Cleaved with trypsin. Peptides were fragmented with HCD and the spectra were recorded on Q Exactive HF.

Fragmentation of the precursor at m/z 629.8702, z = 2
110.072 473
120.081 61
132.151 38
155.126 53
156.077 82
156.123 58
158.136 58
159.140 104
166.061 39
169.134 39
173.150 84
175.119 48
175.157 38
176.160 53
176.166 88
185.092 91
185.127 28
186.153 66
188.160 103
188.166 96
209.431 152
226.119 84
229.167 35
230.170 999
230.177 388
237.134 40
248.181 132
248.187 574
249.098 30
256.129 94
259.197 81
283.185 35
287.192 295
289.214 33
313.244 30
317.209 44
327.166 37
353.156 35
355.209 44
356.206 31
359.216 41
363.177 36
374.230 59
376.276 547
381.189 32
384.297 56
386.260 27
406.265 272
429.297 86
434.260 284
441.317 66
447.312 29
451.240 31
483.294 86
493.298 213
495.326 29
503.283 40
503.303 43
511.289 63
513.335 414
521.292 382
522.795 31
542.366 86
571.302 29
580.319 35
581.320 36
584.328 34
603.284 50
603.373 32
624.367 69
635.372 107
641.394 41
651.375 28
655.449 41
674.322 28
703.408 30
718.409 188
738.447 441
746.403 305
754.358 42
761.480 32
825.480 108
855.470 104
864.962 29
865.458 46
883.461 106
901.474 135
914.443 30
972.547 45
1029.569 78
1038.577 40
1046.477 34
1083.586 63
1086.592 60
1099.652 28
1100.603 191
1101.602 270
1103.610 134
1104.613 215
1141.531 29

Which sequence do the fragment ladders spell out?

The precursor sits at m/z 629.8702 with charge 2+, so the neutral mass is 1257.726 Da.

The y series is read from the C-terminus and starts from water plus a proton (19.018):
y1 376.276: +357.258 = K(+229.16)
y2 513.335: +137.059 = H
y3 641.394: +128.059 = Q
y4 738.447: +97.053 = P
y5 825.480: +87.033 = S
y6 972.547: +147.067 = F
Intact peptide (MH+) less the final y ion: 286.19 = G with the terminal +229.16

The b series goes from the N-terminus, and its starting value is a proton (1.007):
b1 287.192: +286.185 = G with the terminal +229.16
b2 434.260: +147.068 = F
b3 521.292: +87.032 = S
b5 746.403: +225.111 = maybe P + Q; order not shown
b6 883.461: +137.058 = H
The last b ion falls 357.26 short of MH+ minus water, which corresponds to K(+229.16)

The peptide matched here is [+229.1629]-GFSPQHK[+229.1629]; its mass is calculated as 1257.724 Da.

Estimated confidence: high, 99%
Peaks accounted for:
230.17,cleaved tag
376.28,y1+
110.07,immonium H
738.45,y4+
513.34,y2+
521.29,b3+
746.40,b5+
287.19,b1+
434.26,b2+
406.27,a2+
493.30,a3+
718.41,a5+
825.48,y5+
883.46,b6+
855.47,a6+
259.20,a1+
624.37,y3-NH3+
120.08,immonium F
865.46,b6-H2O+
972.55,y6+
641.39,y3+
503.28,b3-H2O+
363.18,internal PQH
495.33,y2-H2O+